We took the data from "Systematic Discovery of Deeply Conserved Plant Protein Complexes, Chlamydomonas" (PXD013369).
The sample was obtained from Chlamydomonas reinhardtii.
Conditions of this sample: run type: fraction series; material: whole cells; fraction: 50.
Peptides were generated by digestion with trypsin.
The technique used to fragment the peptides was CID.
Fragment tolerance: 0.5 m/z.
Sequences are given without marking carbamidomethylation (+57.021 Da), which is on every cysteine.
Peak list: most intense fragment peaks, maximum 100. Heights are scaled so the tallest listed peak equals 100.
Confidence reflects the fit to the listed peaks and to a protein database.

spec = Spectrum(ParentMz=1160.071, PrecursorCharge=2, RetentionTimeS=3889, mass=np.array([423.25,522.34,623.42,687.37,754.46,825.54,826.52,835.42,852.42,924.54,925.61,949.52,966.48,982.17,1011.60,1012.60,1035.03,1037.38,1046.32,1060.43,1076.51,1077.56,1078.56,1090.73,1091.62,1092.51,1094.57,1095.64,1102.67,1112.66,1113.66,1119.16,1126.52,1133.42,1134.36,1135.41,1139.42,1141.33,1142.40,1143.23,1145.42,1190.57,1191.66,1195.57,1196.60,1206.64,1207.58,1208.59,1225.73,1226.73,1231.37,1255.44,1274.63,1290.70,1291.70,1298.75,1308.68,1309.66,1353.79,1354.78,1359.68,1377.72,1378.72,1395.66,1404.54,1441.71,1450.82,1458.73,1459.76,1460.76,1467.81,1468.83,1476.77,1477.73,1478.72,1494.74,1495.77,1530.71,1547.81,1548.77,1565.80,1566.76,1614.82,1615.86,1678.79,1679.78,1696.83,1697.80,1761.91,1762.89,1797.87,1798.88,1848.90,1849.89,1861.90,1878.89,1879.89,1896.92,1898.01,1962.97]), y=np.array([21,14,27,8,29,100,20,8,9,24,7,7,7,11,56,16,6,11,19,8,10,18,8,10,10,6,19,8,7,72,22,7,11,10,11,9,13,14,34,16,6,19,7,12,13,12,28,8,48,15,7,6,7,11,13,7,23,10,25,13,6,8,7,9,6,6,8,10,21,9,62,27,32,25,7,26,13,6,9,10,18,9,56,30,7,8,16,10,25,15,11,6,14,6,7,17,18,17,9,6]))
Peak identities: 423.25 is y(3); 522.34 is y(4); 623.42 is y(5); 754.46 is y(6); 825.54 is y(7); 924.54 is y(8); 1011.60 is y(9); 1112.66 is y(10); 1225.73 is y(11); 1353.79 is y(12); 1467.81 is y(13); 1614.82 is y(14); 1761.91 is y(15); 1848.90 is y(16); 1962.97 is y(17); 982.17 is y(17)(2+); 1046.32 is y(18)(2+); 1102.67 is y(19)(2+); 852.42 is b(7); 966.48 is b(8); 1094.57 is b(9); 1207.58 is b(10); 1308.68 is b(11); 1395.66 is b(12); 1494.74 is b(13); 1565.80 is b(14); 1696.83 is b(15); 1797.87 is b(16); 1896.92 is b(17); 1450.82 is y(13)-17; 687.37 is b(6)-18; 835.42 is b(7)-17; 949.52 is b(8)-17; 1076.51 is b(9)-18; 1077.56 is b(9)-17; 1190.57 is b(10)-17; 1290.70 is b(11)-18; 1291.70 is b(11)-17; 1377.72 is b(12)-18; 1476.77 is b(13)-18; 1547.81 is b(14)-18; 1548.77 is b(14)-17; 1678.79 is b(15)-18; 1679.78 is b(15)-17; 1878.89 is b(17)-18; 826.52 is y(7)+i; 925.61 is y(8)+i; 1012.60 is y(9)+i; 1078.56 is b(9)-17+i; 1113.66 is y(10)+i; 1191.66 is b(10)-17+i; 1208.59 is b(10)+i; 1226.73 is y(11)+i; 1309.66 is b(11)+i; 1354.78 is y(12)+i; 1468.83 is y(13)+i; 1495.77 is b(13)+i; 1566.76 is b(14)+i; 1615.86 is y(14)+i; 1697.80 is b(15)+i; 1762.89 is y(15)+i; 1798.88 is b(16)+i; 1849.89 is y(16)+i; 1879.89 is b(17)-18+i; 1898.01 is b(17)+i
Peptide candidates:
  DLQNSFFNQLTSVAMTVFEK, almost certain, 99%
Molecular formula: C104H159N25O33S
Calculated mass: 2318.1253 Da
Cleavages seen: 17 of 19
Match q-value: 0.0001
Source protein: Dynein regulatory complex subunit 3 (DRC3, A8IVX2)
Taxon: Chlamydomonas reinhardtii
Observed mass: 2318.127 Da